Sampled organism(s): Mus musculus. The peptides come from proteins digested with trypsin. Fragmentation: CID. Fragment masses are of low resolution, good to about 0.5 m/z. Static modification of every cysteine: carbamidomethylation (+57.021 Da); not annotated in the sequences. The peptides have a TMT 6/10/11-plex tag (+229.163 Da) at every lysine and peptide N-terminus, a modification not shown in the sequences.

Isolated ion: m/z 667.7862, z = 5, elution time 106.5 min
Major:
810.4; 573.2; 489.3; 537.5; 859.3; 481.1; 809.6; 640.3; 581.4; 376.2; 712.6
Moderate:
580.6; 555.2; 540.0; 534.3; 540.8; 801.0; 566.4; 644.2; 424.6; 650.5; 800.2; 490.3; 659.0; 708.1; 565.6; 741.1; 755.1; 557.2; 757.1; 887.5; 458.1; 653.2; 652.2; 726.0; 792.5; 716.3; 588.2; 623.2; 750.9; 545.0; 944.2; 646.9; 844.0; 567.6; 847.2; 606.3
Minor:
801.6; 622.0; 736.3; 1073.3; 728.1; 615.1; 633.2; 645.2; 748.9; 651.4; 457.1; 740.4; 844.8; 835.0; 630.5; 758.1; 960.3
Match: TFQLQLLSPSSSVVPAFNTGTITQVIK
Conf.: 99%
Monoisotopic mass: 3333.8954 Da
Precursor error: -0.2 ppm
Intensity explained: 39%
Bonds covered: 8 of 26
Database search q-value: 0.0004
Protein's organism: Mus musculus
Neutral mass: 3333.895 Da
Assigned peaks: 376.2 = y1, 481.1 = b6++, 489.3 = y2, 490.3 = y2 isotope, 537.5 = b7++, 545.0 = y8++, 606.3 = b3, 809.6 = b13++, 810.4 = y13++, 859.3 = b14++ or y14++